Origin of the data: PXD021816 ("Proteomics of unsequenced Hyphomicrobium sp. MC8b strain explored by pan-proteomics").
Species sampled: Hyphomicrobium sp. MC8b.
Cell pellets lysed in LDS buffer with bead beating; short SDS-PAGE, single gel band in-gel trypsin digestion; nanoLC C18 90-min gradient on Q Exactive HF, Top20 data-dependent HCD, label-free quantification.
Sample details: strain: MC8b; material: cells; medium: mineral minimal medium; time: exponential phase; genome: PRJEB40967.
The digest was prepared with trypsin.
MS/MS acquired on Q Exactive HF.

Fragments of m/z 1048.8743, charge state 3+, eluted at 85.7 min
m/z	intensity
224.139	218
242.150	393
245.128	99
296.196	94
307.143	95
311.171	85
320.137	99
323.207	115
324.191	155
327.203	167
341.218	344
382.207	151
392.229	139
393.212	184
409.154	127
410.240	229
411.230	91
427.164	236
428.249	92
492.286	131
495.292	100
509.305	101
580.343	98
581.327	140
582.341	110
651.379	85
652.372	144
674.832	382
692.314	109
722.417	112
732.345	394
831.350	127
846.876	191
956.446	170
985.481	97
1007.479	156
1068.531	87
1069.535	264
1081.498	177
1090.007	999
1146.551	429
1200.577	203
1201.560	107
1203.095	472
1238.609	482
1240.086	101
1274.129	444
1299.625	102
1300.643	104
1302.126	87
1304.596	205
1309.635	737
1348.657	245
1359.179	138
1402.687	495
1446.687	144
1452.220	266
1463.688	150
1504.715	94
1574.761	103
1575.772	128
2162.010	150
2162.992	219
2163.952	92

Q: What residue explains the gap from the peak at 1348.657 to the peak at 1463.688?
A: Observed difference: 115.031. Matching residue: aspartate (D). Residue mass: 115.027.

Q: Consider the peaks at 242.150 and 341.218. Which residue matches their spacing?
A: Delta = 99.068; match: valine (V) (residue mass 99.068).

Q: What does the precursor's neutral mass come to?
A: The expression (m/z − 1.00728) × 3 evaluates to 3143.601 Da.

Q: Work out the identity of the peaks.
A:
224.139 b2-H2O
242.150 b2
245.128 int PF
323.207 b3-H2O
324.191 b3-NH3
327.203 int AAAL
341.218 b3
410.240 b4-H2O
411.230 b4-NH3
428.249 b4
509.305 b5-H2O
580.343 b6-H2O
581.327 b6-NH3
651.379 b7-H2O
652.372 b7-NH3
674.832 y12^2
692.314 y6
722.417 b8-H2O
732.345 y13^2
846.876 y15^2
1007.479 y9
1081.498 y19-NH3^2
1090.007 y19^2
1146.551 y20^2
1203.095 y21^2
1238.609 y22^2
1274.129 y23^2
1300.643 y24-H2O^2
1309.635 y24^2
1348.657 y12
1359.179 y25^2
1402.687 y26^2
1452.220 y27^2
1463.688 y13

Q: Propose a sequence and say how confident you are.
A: QLVSVAAALIPFLENDDANRALMGSNMQR (confidence 99%)

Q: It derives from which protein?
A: DNA-directed RNA polymerase subunit beta (rpoB, A0A1I7NCW8, Hyphomicrobium facile), residues 668 to 696 (shared; other genes: 1).

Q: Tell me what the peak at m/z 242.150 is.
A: The peak at m/z 242.150 comes from b2, that is, the first 2 residues (QL), charge 1+.

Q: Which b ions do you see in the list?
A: b2, b3 and b4.